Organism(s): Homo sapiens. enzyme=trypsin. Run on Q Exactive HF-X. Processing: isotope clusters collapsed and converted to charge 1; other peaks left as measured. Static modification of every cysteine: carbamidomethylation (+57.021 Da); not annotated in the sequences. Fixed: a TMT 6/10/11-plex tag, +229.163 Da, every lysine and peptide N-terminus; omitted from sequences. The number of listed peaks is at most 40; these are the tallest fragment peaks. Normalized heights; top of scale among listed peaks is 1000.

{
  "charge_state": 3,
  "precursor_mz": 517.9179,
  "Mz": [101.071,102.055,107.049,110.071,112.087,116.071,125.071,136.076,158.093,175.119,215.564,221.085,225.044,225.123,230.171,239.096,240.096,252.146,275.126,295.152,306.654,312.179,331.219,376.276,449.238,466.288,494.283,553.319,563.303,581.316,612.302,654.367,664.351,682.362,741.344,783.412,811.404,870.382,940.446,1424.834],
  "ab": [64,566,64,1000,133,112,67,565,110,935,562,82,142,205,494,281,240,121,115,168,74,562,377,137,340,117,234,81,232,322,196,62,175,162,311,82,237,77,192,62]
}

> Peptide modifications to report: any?
No, nothing to report.

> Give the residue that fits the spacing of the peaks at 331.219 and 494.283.
Measured gap 163.064 versus residue mass 163.063: a match to tyrosine (Y).

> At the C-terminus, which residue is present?
Arginine (R).

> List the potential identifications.
TYSTEEYHHR
Confidence in the match: almost certain

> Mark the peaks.
* 175.119 = y_1
* 312.179 = y_2
* 449.238 = y_3
* 225.123 = y_3^2
* 612.302 = y_4
* 306.654 = y_4^2
* 741.344 = y_5
* 870.382 = y_6
* 331.219 = b_1
* 494.283 = b_2
* 581.316 = b_3
* 682.362 = b_4
* 811.404 = b_5
* 940.446 = b_6
* 158.093 = y_1-NH3
* 295.152 = y_2-NH3
* 563.303 = b_3-H2O
* 664.351 = b_4-H2O
* 466.288 = a_2
* 553.319 = a_3
* 654.367 = a_4
* 783.412 = a_5
* 275.126 = int(HH)
* 102.055 = immonium E
* 110.071 = immonium H
* 112.087 = immonium R-NH3
* 136.076 = immonium Y
* 230.171 = tag ion